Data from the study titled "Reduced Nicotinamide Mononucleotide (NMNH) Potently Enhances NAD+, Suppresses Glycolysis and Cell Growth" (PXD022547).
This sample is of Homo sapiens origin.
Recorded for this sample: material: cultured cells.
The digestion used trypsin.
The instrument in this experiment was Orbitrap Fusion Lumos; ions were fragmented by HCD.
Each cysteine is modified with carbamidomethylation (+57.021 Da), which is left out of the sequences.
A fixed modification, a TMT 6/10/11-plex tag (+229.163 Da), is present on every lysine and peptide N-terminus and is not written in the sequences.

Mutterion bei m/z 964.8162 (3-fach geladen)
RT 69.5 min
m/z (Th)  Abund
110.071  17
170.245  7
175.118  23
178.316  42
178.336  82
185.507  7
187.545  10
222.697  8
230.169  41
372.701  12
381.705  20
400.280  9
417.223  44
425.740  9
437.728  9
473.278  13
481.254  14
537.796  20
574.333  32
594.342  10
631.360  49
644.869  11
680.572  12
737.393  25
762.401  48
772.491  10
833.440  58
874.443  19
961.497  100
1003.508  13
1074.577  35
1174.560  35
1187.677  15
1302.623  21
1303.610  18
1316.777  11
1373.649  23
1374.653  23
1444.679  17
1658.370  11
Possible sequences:
1. AVGSSMAQLLTCAAQGNEHYTGVAAR - 99%
PTMs: only the fixed ones | Formula: C118[13C]4H199N36[15N]O40S2 | Mass error: +1.6 ppm | Protein match: Talin-2 (TLN2, Q9Y4G6) | Species: Homo sapiens | Precursor neutral mass: 2891.427 Da | Residues the ladder does not order: A1-V2, G3-S5, T11-C12, G16-N17, G22-A25
Peak annotations: 175.118 y1 | 473.278 y5 | 574.333 y6 | 737.393 y7 | 874.443 y8 | 437.728 y8 2+ | 1003.508 y9 | 1174.560 y11 | 1302.623 y12 | 1373.649 y13 | 1444.679 y14 | 400.280 b2 | 631.360 b5 | 762.401 b6 | 833.440 b7 | 961.497 b8 | 1074.577 b9 | 1187.677 b10 | 110.071 H immonium | 230.169 tag ion | 1374.653 y13 13C